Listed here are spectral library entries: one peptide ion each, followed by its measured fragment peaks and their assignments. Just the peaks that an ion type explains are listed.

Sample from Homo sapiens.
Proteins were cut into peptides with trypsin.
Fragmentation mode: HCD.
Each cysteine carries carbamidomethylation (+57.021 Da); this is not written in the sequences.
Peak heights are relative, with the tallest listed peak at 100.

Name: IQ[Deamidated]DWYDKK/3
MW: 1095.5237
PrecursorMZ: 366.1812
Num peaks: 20
129.102 91 y1-H2O
129.594 10 y2-NH3²⁺
130.086 25 y1-NH3
136.075 99 immonium Y
147.112 41 y1
159.091 100 immonium W
215.138 24 a2
243.134 16 b2
257.195 11 y2-H2O
275.207 76 y2
358.156 10 b3
361.678 15 y5-NH3²⁺
370.191 17 y5²⁺
390.233 33 y3
427.706 15 y6²⁺
483.221 70 y7-H2O²⁺
492.226 10 y7²⁺
553.296 60 y4
739.375 26 y5
854.401 9 y6
Assignment confidence: confident

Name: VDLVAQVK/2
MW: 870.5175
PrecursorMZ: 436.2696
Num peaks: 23
129.104 17 y1-H2O
130.087 11 y1-NH3
147.114 17 y1
185.166 16 internal LV-CO
187.109 100 a2
200.105 7 internal AQ
201.126 2 internal DL-CO
213.162 8 internal LV
215.105 67 b2
229.121 2 internal DL
246.184 9 y2
299.174 11 internal VAQ
300.194 4 a3
310.179 2 b3-H2O
328.190 25 b3
356.232 4 y3-H2O
357.217 5 y3-NH3
374.244 6 y3
412.258 1 internal LVAQ
427.258 1 b4
445.281 77 y4
544.351 55 y5
772.464 54 y7
Assignment confidence: confident